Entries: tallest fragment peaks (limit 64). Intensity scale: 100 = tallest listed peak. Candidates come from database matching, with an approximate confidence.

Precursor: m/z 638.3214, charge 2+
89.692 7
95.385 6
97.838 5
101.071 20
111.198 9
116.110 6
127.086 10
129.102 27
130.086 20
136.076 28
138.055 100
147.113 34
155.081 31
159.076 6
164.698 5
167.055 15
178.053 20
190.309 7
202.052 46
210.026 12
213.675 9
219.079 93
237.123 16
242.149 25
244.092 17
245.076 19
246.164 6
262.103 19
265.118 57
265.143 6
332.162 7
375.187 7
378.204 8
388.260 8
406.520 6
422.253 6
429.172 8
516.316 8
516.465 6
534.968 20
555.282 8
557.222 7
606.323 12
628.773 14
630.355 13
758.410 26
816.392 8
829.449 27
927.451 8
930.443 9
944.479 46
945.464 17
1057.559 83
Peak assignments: 147.11 y(1) | 516.32 y(4) | 630.36 y(5) | 1057.56 y(9) | 219.08 b(2) | 129.10 y(1)-H2O | 130.09 y(1)-NH3 | 101.07 imm Q
Proposed sequence: MSDSPKNQLQK (very high, 99%)
Formula: C52H90N16O19S
Monoisotopic mass: 1274.6289 Da
Explained intensity: 28%
Backbone bonds with an ion: 4 of 10
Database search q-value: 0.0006
Source protein: Amino acid/polyamine/organocation transporter, APC superfamily (SAMN05444388_10519, A0A1M5NI66)
Location: 1-11
Residues whose order the peaks leave open: M1-S2, D3-K6, Q8-Q10

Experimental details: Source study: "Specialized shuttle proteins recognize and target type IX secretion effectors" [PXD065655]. The material is from Flavobacterium johnsoniae. The sample: strain: CJ1827 (streptomycin-resistant derivative of ATCC 17061); material: cell lysate; medium: Casitone Yeast Extract (CYE); extract: anti-GFP co-immunoprecipitation after DSSO cross-linking. Cleavage enzyme: trypsin. Instrument of acquisition: Q Exactive Plus. Where isotope peaks gave a fragment's charge, it was converted to its singly charged m/z.